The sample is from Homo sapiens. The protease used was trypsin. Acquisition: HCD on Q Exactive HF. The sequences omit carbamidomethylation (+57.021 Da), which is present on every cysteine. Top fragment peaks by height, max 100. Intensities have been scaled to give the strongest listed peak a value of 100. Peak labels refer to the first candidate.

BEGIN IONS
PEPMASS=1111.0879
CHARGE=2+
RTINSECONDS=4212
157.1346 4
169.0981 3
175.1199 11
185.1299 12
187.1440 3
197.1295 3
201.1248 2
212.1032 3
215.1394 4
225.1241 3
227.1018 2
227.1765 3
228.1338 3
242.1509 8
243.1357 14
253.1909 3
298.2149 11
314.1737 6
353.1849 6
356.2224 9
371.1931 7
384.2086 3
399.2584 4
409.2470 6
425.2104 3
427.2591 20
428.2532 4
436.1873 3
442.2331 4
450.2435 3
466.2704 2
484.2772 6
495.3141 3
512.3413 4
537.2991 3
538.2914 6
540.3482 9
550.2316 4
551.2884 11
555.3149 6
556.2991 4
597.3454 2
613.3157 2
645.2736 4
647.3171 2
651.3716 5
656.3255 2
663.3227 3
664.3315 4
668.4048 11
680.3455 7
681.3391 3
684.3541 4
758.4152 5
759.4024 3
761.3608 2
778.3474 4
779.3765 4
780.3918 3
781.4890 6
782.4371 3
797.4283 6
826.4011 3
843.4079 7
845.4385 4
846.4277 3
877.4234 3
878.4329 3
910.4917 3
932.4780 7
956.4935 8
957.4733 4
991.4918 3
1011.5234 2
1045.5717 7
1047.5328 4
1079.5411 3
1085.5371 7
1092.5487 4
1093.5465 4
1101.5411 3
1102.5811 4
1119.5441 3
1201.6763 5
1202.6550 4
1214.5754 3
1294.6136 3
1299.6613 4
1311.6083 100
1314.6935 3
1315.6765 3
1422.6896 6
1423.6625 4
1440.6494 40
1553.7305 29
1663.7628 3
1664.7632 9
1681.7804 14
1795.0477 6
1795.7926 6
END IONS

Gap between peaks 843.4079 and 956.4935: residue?
The observed gap, 113.0856, agrees with the residue mass of leucine or isoleucine (L/I), 113.0841.

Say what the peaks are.
175.1199 y1 +R | 450.2435 y3 +FQ | 551.2884 y4 +T | 680.3455 y5 +Q[+0.9840] | 843.4079 y6 +Y | 956.4935 y7 +L | 1085.5371 y8 +E | 1214.5754 y9 +E | 656.3255 y10++ +P | 185.1299 b2 +AL | 298.2149 b3 +L | 427.2591 b4 +E | 540.3482 b5 +L | 668.4048 b6 +Q | 781.4890 b7 +L | 663.3227 y5-NH3 | 1294.6136 y10-NH3 | 647.3171 y10-H2O++ | 1423.6625 y11-NH3 | 409.2470 b4-H2O | 651.3716 b6-NH3 | 157.1346 a2 | 1102.5811 precursor-NH3++ | 215.1394 internal LE-CO | 225.1241 internal LE-H2O | 227.1765 internal LL | 242.1509 internal LQ | 243.1357 internal LE | 353.1849 internal ELQ-H2O | 356.2224 internal LLE | 371.1931 internal ELQ | 484.2772 internal LELQ

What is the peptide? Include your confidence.
ALLELQLEPEELYQ[+0.9840]TFQR (prob. 0.95)